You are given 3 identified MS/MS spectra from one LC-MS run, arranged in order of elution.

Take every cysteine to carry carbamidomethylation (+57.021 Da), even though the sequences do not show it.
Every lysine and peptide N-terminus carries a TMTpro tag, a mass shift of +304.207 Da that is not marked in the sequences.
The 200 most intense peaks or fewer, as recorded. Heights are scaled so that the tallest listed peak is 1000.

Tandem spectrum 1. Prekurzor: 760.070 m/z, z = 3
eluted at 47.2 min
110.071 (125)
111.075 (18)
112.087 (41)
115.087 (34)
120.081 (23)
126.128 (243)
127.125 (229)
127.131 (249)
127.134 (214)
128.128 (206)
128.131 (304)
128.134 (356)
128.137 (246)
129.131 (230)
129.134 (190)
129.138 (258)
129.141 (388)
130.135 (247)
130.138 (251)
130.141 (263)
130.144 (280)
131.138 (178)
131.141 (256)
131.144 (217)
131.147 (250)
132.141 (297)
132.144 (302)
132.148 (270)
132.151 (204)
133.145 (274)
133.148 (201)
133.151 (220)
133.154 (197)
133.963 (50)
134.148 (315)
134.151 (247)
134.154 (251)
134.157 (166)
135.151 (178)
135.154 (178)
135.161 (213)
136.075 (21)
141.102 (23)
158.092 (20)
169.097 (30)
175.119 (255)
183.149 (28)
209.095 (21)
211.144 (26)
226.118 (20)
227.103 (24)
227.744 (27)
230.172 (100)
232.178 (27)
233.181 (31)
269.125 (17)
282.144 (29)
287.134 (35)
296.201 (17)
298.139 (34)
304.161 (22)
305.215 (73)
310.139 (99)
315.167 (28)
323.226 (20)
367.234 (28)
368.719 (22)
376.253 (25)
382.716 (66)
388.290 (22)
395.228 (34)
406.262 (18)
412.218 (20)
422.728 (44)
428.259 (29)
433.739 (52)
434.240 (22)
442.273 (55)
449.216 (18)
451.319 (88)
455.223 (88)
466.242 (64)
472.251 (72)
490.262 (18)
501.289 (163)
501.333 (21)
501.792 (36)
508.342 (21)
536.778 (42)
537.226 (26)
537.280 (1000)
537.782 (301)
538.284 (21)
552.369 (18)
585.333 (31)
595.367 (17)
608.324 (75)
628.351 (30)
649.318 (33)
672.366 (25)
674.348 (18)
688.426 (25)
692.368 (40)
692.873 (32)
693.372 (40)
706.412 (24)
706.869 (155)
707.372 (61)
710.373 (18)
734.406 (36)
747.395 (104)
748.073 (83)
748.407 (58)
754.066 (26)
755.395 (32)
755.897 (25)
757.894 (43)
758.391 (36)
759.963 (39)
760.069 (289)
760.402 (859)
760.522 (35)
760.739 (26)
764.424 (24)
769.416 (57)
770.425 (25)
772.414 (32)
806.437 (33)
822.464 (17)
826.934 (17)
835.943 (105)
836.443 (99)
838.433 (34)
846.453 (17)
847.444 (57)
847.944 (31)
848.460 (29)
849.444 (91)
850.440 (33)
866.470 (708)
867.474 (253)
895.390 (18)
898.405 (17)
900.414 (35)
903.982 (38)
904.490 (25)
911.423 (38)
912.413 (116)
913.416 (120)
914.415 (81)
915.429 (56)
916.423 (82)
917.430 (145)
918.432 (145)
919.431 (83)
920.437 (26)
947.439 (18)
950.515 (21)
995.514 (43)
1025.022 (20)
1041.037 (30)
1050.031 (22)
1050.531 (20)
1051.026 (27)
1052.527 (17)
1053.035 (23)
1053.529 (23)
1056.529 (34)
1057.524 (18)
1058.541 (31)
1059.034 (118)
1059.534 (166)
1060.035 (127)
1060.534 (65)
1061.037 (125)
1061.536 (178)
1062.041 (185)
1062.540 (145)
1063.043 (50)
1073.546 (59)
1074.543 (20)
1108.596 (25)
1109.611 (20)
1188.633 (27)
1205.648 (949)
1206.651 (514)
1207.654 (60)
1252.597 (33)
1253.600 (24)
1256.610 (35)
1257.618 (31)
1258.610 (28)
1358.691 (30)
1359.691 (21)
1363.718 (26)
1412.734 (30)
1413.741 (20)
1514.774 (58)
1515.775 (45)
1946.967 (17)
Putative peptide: TSDRPPDPLEPPSLPAER (confidence 0.99)
Calculated mass: 2277.1926 Da
Intensity explained: 74%
Bonds covered: 13 of 17
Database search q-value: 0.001
Protein match: Mitochondrial antiviral-signaling protein (MAVS, Q7Z434)
Order not shown by the fragments: S2-D3, P5-D7, P15-A16
Fragment ions: 175.119 y1, 304.161 y2, 472.251 y4, 585.333 y5, 672.366 y6, 769.416 y7, 866.470 y8, 433.739 y8++, 995.514 y9, 1108.596 y10, 1205.648 y11, 1514.774 y14, 757.894 y14++, 835.943 y15++, 406.262 b1, 608.324 b3, 764.424 b4, 382.716 b4++, 1073.546 b7, 537.280 b7++, 1412.734 b10, 706.869 b10++, 755.395 b11++, 847.444 b13++, 903.982 b14++, 158.092 y1-NH3, 287.134 y2-NH3, 455.223 y4-NH3, 848.460 y8-H2O, 849.444 y8-NH3, 1188.633 y11-NH3, 826.934 y15-H2O++, 747.395 b4-NH3, 422.728 b5-NH3++, 1056.529 b7-NH3, 838.433 b13-H2O++, 754.066 precursor-H2O+++, 760.069 precursor+++, 141.102 PA-CO internal, 169.097 PA internal, 183.149 PL-CO internal, 211.144 PL internal, 227.103 EP internal, 282.144 PPS internal, 298.139 PAE internal, 310.139 PPD internal, 395.228 PPSL internal, 466.242 DRPP internal, 649.318 PPDPLE internal, 112.087 imm R-NH3, 305.215 intact tag, 126.128 reporter, 127.125 reporter, 127.131 reporter, 127.134 reporter, 128.128 reporter, 128.131 reporter, 128.134 reporter, 128.137 reporter, 129.131 reporter, 129.134 reporter, 129.138 reporter, 129.141 reporter, 130.135 reporter, 130.138 reporter, 130.141 reporter, 130.144 reporter, 131.138 reporter, 131.141 reporter, 131.144 reporter, 131.147 reporter, 132.141 reporter, 132.144 reporter, 132.148 reporter, 132.151 reporter, 133.145 reporter, 133.148 reporter, 133.151 reporter, 133.154 reporter, 134.148 reporter, 134.151 reporter, 134.154 reporter, 134.157 reporter, 135.151 reporter, 135.154 reporter, 135.161 reporter, 434.240 y8++ isotope, 537.782 b7++ isotope, 538.284 b7++ 2nd isotope, 707.372 b10++ isotope, 755.897 b11++ isotope, 758.391 y14++ isotope, 770.425 y7 isotope, 836.443 y15++ isotope, 847.944 b13++ isotope, 850.440 y8-NH3 isotope, 867.474 y8 isotope, 904.490 b14++ isotope, 1057.524 b7-NH3 isotope, 1074.543 b7 isotope, 1206.651 y11 isotope, 1207.654 y11 2nd isotope, 1413.741 b10 isotope, 1515.775 y14 isotope

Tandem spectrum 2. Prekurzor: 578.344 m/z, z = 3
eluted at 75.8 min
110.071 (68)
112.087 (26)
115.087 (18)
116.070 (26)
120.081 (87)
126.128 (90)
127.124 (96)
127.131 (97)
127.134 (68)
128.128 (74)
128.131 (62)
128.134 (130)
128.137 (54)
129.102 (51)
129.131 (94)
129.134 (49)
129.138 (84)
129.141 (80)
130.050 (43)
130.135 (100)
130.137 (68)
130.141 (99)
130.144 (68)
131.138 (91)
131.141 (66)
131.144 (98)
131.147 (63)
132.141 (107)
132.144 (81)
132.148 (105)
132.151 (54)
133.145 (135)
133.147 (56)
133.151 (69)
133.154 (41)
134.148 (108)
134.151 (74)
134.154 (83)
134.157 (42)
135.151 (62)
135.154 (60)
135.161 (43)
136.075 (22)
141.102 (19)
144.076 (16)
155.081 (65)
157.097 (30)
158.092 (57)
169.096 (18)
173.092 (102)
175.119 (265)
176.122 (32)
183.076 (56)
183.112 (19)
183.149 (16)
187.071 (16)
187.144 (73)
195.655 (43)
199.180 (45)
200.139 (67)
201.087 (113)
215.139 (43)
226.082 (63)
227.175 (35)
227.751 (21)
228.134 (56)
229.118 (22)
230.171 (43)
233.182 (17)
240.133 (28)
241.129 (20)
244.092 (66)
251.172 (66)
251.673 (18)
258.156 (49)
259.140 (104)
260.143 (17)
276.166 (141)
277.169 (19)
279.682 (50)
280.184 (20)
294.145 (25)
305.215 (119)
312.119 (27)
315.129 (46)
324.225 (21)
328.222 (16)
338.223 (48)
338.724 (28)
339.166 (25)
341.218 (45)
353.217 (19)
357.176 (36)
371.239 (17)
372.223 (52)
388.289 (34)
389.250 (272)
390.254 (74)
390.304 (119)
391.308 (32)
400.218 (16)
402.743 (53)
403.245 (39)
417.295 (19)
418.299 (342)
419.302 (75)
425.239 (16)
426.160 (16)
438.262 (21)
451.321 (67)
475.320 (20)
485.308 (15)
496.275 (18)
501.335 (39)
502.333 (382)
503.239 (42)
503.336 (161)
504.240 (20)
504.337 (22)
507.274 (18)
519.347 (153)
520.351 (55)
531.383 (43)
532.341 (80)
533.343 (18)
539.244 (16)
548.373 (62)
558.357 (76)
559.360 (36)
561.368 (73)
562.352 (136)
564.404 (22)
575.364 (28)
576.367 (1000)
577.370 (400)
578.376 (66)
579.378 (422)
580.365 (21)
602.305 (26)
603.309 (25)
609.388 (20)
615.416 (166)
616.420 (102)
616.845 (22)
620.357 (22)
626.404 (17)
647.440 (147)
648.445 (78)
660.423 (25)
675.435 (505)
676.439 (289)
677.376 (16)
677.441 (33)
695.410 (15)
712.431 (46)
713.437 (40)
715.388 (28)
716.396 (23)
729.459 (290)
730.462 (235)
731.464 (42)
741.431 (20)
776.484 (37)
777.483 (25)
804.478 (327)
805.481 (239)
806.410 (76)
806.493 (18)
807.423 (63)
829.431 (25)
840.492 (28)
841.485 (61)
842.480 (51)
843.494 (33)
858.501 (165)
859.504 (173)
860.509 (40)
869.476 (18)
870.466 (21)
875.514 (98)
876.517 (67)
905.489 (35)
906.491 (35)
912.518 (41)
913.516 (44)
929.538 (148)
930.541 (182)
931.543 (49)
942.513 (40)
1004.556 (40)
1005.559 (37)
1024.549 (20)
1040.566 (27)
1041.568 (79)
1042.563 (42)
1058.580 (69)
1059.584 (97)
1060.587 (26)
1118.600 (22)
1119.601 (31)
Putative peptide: ITGVEAENLLLTR (confidence 0.99)
Calculated mass: 1732.0055 Da
Intensity explained: 77%
Bonds covered: 12 of 12
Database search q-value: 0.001
Protein match: Tyrosine-protein phosphatase non-receptor type 11 (PTPN11, Q06124)
Cleavage: one end was not made by the enzyme
Order not shown by the fragments: none
Fragment ions: 175.119 y1, 276.166 y2, 389.250 y3, 502.333 y4, 615.416 y5, 729.459 y6, 858.501 y7, 929.538 y8, 1058.580 y9, 418.299 b1, 519.347 b2, 576.367 b3, 675.435 b4, 804.478 b5, 875.514 b6, 1004.556 b7, 1118.600 b8, 158.092 y1-NH3, 258.156 y2-H2O, 259.140 y2-NH3, 371.239 y3-H2O, 372.223 y3-NH3, 485.308 y4-NH3, 712.431 y6-NH3, 840.492 y7-H2O, 912.518 y8-NH3, 1040.566 y9-H2O, 501.335 b2-H2O, 558.357 b3-H2O, 390.304 a1, 548.373 a3, 647.440 a4, 776.484 a5, 129.102 GV-CO internal, 157.097 GV internal, 173.092 EA-CO internal, 183.076 EA-H2O internal, 187.144 LT-CO internal, 199.180 LL-CO internal, 200.139 NL-CO internal, 201.087 EA internal, 215.139 LT internal, 226.082 EN-H2O internal, 227.175 LL internal, 228.134 NL internal, 229.118 VE internal, 244.092 EN internal, 315.129 AEN internal, 328.222 LLT internal, 339.166 ENL-H2O internal, 341.218 NLL internal, 357.176 ENL internal, 112.087 imm R-NH3, 305.215 intact tag, 126.128 reporter, 127.124 reporter, 127.131 reporter, 127.134 reporter, 128.128 reporter, 128.131 reporter, 128.134 reporter, 128.137 reporter, 129.131 reporter, 129.134 reporter, 129.138 reporter, 129.141 reporter, 130.135 reporter, 130.137 reporter, 130.141 reporter, 130.144 reporter, 131.138 reporter, 131.141 reporter, 131.144 reporter, 131.147 reporter, 132.141 reporter, 132.144 reporter, 132.148 reporter, 132.151 reporter, 133.145 reporter, 133.147 reporter, 133.151 reporter, 133.154 reporter, 134.148 reporter, 134.151 reporter, 134.154 reporter, 134.157 reporter, 135.151 reporter, 135.154 reporter, 135.161 reporter, 176.122 y1 isotope, 260.143 y2-NH3 isotope, 277.169 y2 isotope, 390.254 y3 isotope, 391.308 a1 isotope, 419.302 b1 isotope, 503.336 y4 isotope, 504.337 y4 2nd isotope, 520.351 b2 isotope, 559.360 b3-H2O isotope, 577.370 b3 isotope, 578.376 b3 2nd isotope, 616.420 y5 isotope, 648.445 a4 isotope, 676.439 b4 isotope, 677.441 b4 2nd isotope, 713.437 y6-NH3 isotope, 730.462 y6 isotope, 731.464 y6 2nd isotope, 777.483 a5 isotope, 805.481 b5 isotope, 859.504 y7 isotope, 860.509 y7 2nd isotope, 876.517 b6 isotope, 913.516 y8-NH3 isotope, 1005.559 b7 isotope

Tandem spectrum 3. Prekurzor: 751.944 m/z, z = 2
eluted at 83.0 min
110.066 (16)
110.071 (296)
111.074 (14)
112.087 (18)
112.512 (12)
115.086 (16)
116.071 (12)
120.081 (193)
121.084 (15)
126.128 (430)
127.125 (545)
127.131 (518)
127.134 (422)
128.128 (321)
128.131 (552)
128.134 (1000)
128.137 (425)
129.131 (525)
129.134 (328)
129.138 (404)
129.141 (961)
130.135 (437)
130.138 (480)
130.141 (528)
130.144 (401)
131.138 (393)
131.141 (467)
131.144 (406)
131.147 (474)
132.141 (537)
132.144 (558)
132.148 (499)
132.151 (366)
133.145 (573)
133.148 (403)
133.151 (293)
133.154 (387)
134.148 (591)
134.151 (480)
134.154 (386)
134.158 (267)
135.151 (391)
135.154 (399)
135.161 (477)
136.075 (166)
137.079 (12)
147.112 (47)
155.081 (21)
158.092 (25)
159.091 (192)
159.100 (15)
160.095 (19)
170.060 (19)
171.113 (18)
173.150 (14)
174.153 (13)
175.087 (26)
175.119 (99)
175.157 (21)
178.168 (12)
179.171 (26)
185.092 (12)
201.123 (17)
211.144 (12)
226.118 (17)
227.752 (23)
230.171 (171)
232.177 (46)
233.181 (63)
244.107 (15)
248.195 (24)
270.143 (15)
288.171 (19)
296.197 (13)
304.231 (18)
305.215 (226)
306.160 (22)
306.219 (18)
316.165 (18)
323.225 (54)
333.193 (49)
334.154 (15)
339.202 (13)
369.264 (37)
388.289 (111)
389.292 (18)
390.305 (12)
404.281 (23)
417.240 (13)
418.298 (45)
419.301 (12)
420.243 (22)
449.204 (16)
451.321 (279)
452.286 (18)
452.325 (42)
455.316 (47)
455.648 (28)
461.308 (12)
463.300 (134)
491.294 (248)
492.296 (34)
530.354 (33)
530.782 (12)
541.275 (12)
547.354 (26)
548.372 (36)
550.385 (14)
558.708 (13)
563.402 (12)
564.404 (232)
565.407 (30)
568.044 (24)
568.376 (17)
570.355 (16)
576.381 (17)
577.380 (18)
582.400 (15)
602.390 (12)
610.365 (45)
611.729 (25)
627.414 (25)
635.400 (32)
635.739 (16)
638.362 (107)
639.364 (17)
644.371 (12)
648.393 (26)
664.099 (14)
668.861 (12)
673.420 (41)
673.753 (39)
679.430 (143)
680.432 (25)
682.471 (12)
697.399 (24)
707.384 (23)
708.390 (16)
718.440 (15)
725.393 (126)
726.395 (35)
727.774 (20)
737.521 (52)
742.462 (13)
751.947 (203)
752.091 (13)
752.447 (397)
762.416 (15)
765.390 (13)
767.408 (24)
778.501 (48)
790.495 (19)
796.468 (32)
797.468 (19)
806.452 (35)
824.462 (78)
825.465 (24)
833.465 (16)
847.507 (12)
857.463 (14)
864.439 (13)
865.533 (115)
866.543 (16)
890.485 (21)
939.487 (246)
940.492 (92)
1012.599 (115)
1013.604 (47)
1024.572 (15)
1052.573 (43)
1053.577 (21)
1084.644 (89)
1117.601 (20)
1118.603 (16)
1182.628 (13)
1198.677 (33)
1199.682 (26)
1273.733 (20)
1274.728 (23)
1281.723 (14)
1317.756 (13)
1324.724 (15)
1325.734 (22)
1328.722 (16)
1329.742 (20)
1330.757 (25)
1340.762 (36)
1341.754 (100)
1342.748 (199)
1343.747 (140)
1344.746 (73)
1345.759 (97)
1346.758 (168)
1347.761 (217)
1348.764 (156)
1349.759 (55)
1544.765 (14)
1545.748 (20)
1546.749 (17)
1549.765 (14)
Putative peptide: WFSVDLK (confidence 0.99)
Calculated mass: 1501.8790 Da
Intensity explained: 81%
Bonds covered: 6 of 6
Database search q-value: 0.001
Protein match: WD repeat-containing protein 48 (WDR48, Q8TAF3)
Cleavage: one end was not made by the enzyme
Order not shown by the fragments: none
Fragment ions: 451.321 y1, 564.404 y2, 679.430 y3, 778.501 y4, 865.533 y5, 1012.599 y6, 491.294 b1, 638.362 b2, 725.393 b3, 824.462 b4, 939.487 b5, 1052.573 b6, 707.384 b3-H2O, 806.452 b4-H2O, 463.300 a1, 610.365 a2, 697.399 a3, 796.468 a4, 1024.572 a6, 751.947 precursor++, 449.204 FSVD internal, 120.081 imm F, 159.091 imm W, 305.215 intact tag, 126.128 reporter, 127.125 reporter, 127.131 reporter, 127.134 reporter, 128.128 reporter, 128.131 reporter, 128.134 reporter, 128.137 reporter, 129.131 reporter, 129.134 reporter, 129.138 reporter, 129.141 reporter, 130.135 reporter, 130.138 reporter, 130.141 reporter, 130.144 reporter, 131.138 reporter, 131.141 reporter, 131.144 reporter, 131.147 reporter, 132.141 reporter, 132.144 reporter, 132.148 reporter, 132.151 reporter, 133.145 reporter, 133.148 reporter, 133.151 reporter, 133.154 reporter, 134.148 reporter, 134.151 reporter, 134.154 reporter, 134.158 reporter, 135.151 reporter, 135.154 reporter, 135.161 reporter, 121.084 imm F isotope, 160.095 imm W isotope, 306.219 intact tag isotope, 452.325 y1 isotope, 492.296 b1 isotope, 565.407 y2 isotope, 639.364 b2 isotope, 680.432 y3 isotope, 708.390 b3-H2O isotope, 726.395 b3 isotope, 797.468 a4 isotope, 825.465 b4 isotope, 866.543 y5 isotope, 940.492 b5 isotope, 1013.604 y6 isotope, 1053.577 b6 isotope

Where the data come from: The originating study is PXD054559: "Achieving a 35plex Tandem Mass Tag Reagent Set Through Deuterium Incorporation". The sample under study is from Homo sapiens. The digest was prepared with trypsin. Note that fragmentation was by HCD.